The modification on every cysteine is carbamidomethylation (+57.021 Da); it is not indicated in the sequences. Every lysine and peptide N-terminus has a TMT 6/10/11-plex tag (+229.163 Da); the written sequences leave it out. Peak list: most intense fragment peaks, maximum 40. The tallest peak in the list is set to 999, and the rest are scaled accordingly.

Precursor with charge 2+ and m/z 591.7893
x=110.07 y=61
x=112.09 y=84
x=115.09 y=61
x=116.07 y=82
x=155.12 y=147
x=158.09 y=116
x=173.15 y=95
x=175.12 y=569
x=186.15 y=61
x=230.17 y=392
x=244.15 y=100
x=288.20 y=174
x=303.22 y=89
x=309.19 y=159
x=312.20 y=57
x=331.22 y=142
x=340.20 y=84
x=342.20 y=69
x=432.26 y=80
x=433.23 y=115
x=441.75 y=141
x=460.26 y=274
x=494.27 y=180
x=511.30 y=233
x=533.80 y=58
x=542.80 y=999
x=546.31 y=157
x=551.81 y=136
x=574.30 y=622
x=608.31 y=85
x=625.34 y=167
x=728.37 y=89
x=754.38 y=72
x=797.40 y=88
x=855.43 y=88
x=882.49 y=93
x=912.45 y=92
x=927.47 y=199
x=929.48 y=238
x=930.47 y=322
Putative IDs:
  TENPGS(ph)IR, probability 99%
PTMs: phosphorylation on S6 | Monoisotopic mass: 1181.5645 Da | Mass error: -0.3 ppm | Share of listed intensity explained: 61% | Backbone bonds with an ion: 6 of 7 | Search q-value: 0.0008 | Source protein: Tuftelin (TUFT1, Q9NNX1) | Position in protein: 365-372
Peak annotations: 175.12: y1 | 288.20: y2 | 331.22: b1 | 460.26: b2 | 574.30: b3 | 728.37: b5 | 158.09: y1-NH3 | 511.30: y5-H3PO4 | 625.34: y6-H3PO4 | 754.38: y7-H3PO4 | 797.40: b6-H3PO4 | 303.22: a1 | 432.26: a2 | 546.31: a3 | 542.80: prec-H3PO4 2+ | 112.09: immonium R-NH3 | 230.17: intact tag

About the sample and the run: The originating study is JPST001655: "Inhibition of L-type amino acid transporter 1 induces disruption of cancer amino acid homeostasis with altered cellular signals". Sample from Homo sapiens. Conditions of this sample: material: biliary tract cancer cells; strain: KKU-100; time: 15 min; extract: Fe(III)-IMAC phosphopeptide enrichment. The sample was digested using trypsin. MS/MS acquired on Q Exactive.